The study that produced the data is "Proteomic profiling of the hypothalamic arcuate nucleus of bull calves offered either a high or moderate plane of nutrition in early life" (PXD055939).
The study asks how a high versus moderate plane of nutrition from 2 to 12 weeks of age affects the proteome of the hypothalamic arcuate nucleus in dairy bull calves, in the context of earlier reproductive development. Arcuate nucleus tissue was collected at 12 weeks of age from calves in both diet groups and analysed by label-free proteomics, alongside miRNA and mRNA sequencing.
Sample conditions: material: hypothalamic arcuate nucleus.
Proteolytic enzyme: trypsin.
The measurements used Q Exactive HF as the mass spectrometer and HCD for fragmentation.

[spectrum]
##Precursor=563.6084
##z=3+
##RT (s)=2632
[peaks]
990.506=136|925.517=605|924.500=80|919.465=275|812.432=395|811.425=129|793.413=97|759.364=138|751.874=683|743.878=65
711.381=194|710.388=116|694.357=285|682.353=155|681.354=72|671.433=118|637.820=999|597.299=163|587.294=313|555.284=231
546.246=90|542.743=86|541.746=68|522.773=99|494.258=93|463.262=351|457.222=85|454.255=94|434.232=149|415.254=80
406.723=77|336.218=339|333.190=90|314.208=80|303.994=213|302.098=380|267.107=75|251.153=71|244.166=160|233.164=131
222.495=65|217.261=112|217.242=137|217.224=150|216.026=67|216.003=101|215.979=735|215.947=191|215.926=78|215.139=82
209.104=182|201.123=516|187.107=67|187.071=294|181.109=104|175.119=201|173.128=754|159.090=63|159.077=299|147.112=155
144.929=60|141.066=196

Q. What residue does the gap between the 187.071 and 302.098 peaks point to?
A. Gap: 115.027 | Match: aspartate (D) | Residue mass: 115.027

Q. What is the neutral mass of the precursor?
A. 1687.803 Da, where the mass equals 3 times (m/z − 1.00728).

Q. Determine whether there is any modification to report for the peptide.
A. No, there is none to report.

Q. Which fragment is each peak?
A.
159.077	a2+
175.119	y1+
187.071	b2+
302.098	b3+
336.218	y6++
522.773	y9++
587.294	y10++
637.820	y11++
671.433	y6+
694.357	y12++
751.874	y13++

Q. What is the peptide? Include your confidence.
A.
#1 GEDLTEEEDGGIIRR, probability 99%
Probable co-eluting peptide: SILTLSHEPK, charge 2, m/z 562.82; its peaks: y1+ 147.112, b2+ 201.123, y2+ 244.166, b3+ 314.208, b4+ 415.254, y5+ 597.299, y7+ 811.425